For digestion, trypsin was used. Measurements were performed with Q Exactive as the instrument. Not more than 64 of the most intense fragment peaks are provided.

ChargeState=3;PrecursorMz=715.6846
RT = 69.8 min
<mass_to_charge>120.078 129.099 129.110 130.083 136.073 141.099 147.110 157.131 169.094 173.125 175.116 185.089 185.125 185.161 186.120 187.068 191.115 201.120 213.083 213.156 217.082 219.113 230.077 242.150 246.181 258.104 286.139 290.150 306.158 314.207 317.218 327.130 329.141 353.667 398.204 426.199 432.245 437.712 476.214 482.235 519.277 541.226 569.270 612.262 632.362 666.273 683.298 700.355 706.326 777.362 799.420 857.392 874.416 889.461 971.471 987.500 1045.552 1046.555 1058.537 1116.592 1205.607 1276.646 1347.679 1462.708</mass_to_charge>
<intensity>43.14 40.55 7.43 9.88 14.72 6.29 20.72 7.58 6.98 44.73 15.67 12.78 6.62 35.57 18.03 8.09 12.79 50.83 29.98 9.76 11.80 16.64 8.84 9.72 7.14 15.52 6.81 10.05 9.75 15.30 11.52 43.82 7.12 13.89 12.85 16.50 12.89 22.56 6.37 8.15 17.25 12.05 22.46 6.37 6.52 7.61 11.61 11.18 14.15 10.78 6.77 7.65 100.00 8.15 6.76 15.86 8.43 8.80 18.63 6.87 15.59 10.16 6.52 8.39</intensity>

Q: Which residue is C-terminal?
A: Arginine (R).

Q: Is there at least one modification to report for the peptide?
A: The answer is no.

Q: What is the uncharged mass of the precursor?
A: Subtract 1.00728 from the m/z and multiply the result by 3: 2144.032 Da.

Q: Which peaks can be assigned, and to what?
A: 874.42 (y8); 327.13 (internal-PDN); 437.71 (y8²⁺); 569.27 (y5); 1058.54 (y10); 426.20 (internal-PDNV); 987.50 (y9); 1205.61 (y11); 706.33 (y6); 353.67 (y6²⁺); 541.23 (internal-PDNVD); 777.36 (y7); 1276.65 (y12); 290.15 (internal-AAF); 306.16 (internal-PAH); 1462.71 (y14); 482.24 (y4); 857.39 (y8-NH3); 286.14 (internal-VDA); 1347.68 (y13); 612.26 (internal-PDNVDA)

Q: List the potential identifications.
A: SGIPDNVDAAFALPAHSYSGR 0.99

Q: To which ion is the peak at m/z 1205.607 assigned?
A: m/z 1205.607 represents y11, namely the last 11 residues (FALPAHSYSGR), charge 1+.

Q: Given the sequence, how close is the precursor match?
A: The m/z calculates to 715.6835, so the error is +1.5 ppm.

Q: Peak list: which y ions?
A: y4, y5, y6, y7, y8, y9, y10, y11, y12, y13 and y14.